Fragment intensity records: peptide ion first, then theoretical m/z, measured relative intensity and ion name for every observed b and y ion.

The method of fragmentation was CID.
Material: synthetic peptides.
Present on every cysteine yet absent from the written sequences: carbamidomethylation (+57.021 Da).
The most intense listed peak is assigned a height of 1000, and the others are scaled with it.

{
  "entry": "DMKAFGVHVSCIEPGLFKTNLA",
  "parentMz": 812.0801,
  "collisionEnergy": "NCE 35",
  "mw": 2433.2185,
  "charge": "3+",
  "data": [[375.17,10,"b(3)"],[418.23,10,"y(4)"],[443.72,60,"b(8) 2+"],[446.21,40,"b(4)"],[480.78,190,"y(9) 2+"],[493.25,50,"b(9) 2+"],[536.77,30,"b(10) 2+"],[545.30,10,"y(10) 2+"],[546.32,50,"y(5)"],[593.28,40,"b(5)"],[601.84,10,"y(11) 2+"],[616.78,60,"b(11) 2+"],[650.30,20,"b(6)"],[673.32,150,"b(12) 2+"],[681.86,80,"y(12) 2+"],[693.39,100,"y(6)"],[725.37,40,"y(13) 2+"],[737.84,1000,"b(13) 2+"],[749.37,90,"b(7)"],[786.37,60,"b(14) 2+"],[843.44,110,"y(15) 2+"],[863.50,60,"y(8)"],[871.42,360,"b(16) 2+"],[886.42,40,"b(8)"],[921.48,70,"y(17) 2+"],[944.96,100,"b(17) 2+"],[960.55,810,"y(9)"],[985.49,60,"b(9)"],[995.02,70,"y(18) 2+"],[1009.01,50,"b(18) 2+"],[1030.54,200,"y(19) 2+"],[1059.53,40,"b(19) 2+"],[1072.52,40,"b(10)"],[1089.59,90,"y(10)"],[1094.58,50,"y(20) 2+"],[1116.55,70,"b(20) 2+"],[1202.68,30,"y(11)"],[1345.64,30,"b(12)"],[1362.71,20,"y(12)"],[1449.74,40,"y(13)"],[1474.68,90,"b(13)"]]
}

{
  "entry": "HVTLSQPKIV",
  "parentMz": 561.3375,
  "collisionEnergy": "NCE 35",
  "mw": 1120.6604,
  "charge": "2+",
  "data": [[231.17,40,"y(2)"],[237.13,240,"b(2)"],[269.65,20,"b(5) 2+"],[338.18,20,"b(3)"],[359.27,30,"y(3)"],[382.21,20,"b(7) 2+"],[443.27,30,"y(8) 2+"],[446.26,90,"b(8) 2+"],[451.27,50,"b(4)"],[456.32,210,"y(4)"],[492.81,10,"y(9) 2+"],[502.80,1000,"b(9) 2+"],[538.30,190,"b(5)"],[584.38,20,"y(5)"],[666.36,380,"b(6)"],[671.41,70,"y(6)"],[763.41,10,"b(7)"],[784.49,40,"y(7)"],[885.54,530,"y(8)"],[891.50,170,"b(8)"],[984.61,50,"y(9)"],[1004.59,10,"b(9)"]]
}

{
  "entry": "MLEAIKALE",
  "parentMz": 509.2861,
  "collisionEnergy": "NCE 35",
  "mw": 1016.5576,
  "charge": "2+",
  "data": [[148.06,47,"y(1)"],[230.64,47,"y(4) 2+"],[245.13,391,"b(2)"],[261.14,94,"y(2)"],[332.18,31,"y(3)"],[374.17,219,"b(3)"],[379.22,31,"b(7) 2+"],[387.22,31,"y(7) 2+"],[435.76,125,"b(8) 2+"],[443.77,109,"y(8) 2+"],[445.21,266,"b(4)"],[460.28,328,"y(4)"],[558.30,172,"b(5)"],[573.36,219,"y(5)"],[644.40,344,"y(6)"],[686.39,31,"b(6)"],[757.43,109,"b(7)"],[773.44,1000,"y(7)"],[870.51,438,"b(8)"],[886.52,94,"y(8)"]]
}

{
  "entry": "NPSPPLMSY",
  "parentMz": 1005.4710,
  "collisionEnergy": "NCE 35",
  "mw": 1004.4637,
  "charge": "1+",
  "data": [[606.32,20,"b(6)"],[610.29,40,"y(5)"],[707.34,1000,"y(6)"],[737.37,120,"b(7)"],[794.38,170,"y(7)"],[824.40,70,"b(8)"],[891.43,90,"y(8)"]]
}

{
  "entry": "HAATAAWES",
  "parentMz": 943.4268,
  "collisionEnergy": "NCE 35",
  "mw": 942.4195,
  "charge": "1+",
  "data": [[381.19,20,"b(4)"],[421.17,20,"y(3)"],[452.23,90,"b(5)"],[523.26,220,"b(6)"],[563.25,10,"y(5)"],[664.29,50,"y(6)"],[709.34,530,"b(7)"],[735.33,60,"y(7)"],[806.37,10,"y(8)"],[838.38,1000,"b(8)"]]
}

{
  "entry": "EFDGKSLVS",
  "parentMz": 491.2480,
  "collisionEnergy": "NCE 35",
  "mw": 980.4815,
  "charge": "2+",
  "data": [[205.12,345,"y(2)"],[277.12,138,"b(2)"],[353.19,103,"y(7) 2+"],[392.15,69,"b(3)"],[405.23,207,"y(4)"],[438.73,1000,"b(8) 2+"],[449.17,69,"b(4)"],[533.33,103,"y(5)"],[577.26,34,"b(5)"],[590.35,310,"y(6)"],[705.38,586,"y(7)"],[777.38,138,"b(7)"],[876.45,379,"b(8)"]]
}

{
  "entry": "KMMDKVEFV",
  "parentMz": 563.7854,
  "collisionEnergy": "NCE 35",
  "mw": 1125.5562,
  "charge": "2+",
  "data": [[253.61,20,"b(4) 2+"],[260.14,90,"b(2)"],[265.15,510,"y(2)"],[311.18,30,"y(5) 2+"],[317.66,10,"b(5) 2+"],[367.19,30,"b(6) 2+"],[391.18,130,"b(3)"],[394.20,30,"y(3)"],[431.71,120,"b(7) 2+"],[434.22,20,"y(7) 2+"],[493.27,60,"y(4)"],[499.74,40,"y(8) 2+"],[505.25,860,"b(8) 2+"],[506.21,670,"b(4)"],[621.36,250,"y(5)"],[634.31,170,"b(5)"],[733.37,230,"b(6)"],[736.39,180,"y(6)"],[862.42,610,"b(7)"],[867.43,630,"y(7)"],[998.47,1000,"y(8)"],[1009.48,80,"b(8)"]]
}

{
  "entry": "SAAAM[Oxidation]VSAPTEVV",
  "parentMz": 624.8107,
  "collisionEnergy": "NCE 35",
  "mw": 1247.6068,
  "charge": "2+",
  "data": [[217.15,59,"y(2)"],[448.19,147,"b(5)"],[544.30,1000,"y(5)"],[547.25,559,"b(6)"],[615.33,559,"y(6)"],[634.29,118,"b(7)"],[702.37,529,"y(7)"],[705.32,735,"b(8)"],[801.44,176,"y(8)"],[802.38,59,"b(9)"],[903.42,59,"b(10)"],[948.47,59,"y(9)"],[1019.51,59,"y(10)"],[1032.47,617,"b(11)"],[1131.54,88,"b(12)"]]
}

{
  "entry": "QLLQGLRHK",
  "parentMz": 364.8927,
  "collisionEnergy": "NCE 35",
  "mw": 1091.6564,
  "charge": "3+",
  "data": [[305.69,1000,"y(5) 2+"],[369.72,571,"y(6) 2+"],[426.26,857,"y(7) 2+"],[473.78,428,"b(8) 2+"],[482.81,143,"y(8) 2+"]]
}